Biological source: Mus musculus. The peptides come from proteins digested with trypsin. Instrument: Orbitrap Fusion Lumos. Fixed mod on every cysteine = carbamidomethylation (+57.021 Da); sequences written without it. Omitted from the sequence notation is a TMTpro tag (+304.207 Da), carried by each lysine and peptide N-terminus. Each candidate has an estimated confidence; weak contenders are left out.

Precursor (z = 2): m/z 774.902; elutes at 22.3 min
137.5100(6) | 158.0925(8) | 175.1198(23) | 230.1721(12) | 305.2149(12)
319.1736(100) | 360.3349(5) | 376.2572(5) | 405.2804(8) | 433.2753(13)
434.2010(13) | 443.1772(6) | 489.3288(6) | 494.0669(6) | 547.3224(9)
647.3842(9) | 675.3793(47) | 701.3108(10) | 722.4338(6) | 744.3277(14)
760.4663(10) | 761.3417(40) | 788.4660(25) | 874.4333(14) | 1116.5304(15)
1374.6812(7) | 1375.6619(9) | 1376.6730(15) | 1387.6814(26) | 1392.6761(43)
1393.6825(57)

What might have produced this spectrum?
QNQIPTEDGSR (99%)

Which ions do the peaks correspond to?
y1-NH3 = 158.0925; y1 = 175.1198; cleaved tag = 305.2149; y3 = 319.1736; a1 = 405.2804; b1 = 433.2753; y4 = 434.2010; int PTED = 443.1772; b2 = 547.3224; a3 = 647.3842; b3 = 675.3793; y7-NH3 = 744.3277; a4 = 760.4663; y7 = 761.3417; b4 = 788.4660; y8 = 874.4333; y10 = 1116.5304; b10 = 1374.6812

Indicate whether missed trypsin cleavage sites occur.
None present.

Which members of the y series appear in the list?
y1, y3, y4, y7, y8 and y10.

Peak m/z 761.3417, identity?
m/z 761.3417 is due to y7, that is, the last 7 residues (PTEDGSR), charge 1+.